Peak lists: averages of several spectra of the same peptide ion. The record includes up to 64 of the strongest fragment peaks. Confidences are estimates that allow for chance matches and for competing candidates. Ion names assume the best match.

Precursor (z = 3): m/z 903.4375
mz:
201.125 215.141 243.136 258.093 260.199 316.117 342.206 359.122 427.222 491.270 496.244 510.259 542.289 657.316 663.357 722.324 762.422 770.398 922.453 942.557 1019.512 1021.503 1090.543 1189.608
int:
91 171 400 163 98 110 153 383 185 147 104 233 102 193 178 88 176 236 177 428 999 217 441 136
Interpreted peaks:
260.199  y2 +IK
491.270  y4 +C(cam)A
663.357  y6 +TA
762.422  y7 +V
922.453  y8 +C(cam)
1019.512  y9 +P
510.259  y9(2+)
1090.543  y10 +A
1189.608  y11 +V
243.136  b2 +IE
342.206  b3 +V
542.289  b5 +AE
657.316  b6 +D
770.398  b7 +L
215.141  a2
201.125  int VT
258.093  int PC(cam)
316.117  int AED
427.222  int PLTD
Peptide candidates: {"IEVAEDLPLTDC(cam)YVAPC(cam)VTAC(cam)AIK": "confident"}
Modifications: carbamidomethylation on C12, carbamidomethylation on C17 and carbamidomethylation on C21
Chemical formula: C117H190N28O39S3
Theoretical neutral mass: 2707.2907 Da
Share of listed intensity explained: 78%
Protein match: Putative oxidoreductase YgfK (ygfK, Q46811)
Species: Escherichia coli

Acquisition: The sample material stems from Escherichia coli. MS2 fragmentation method: HCD.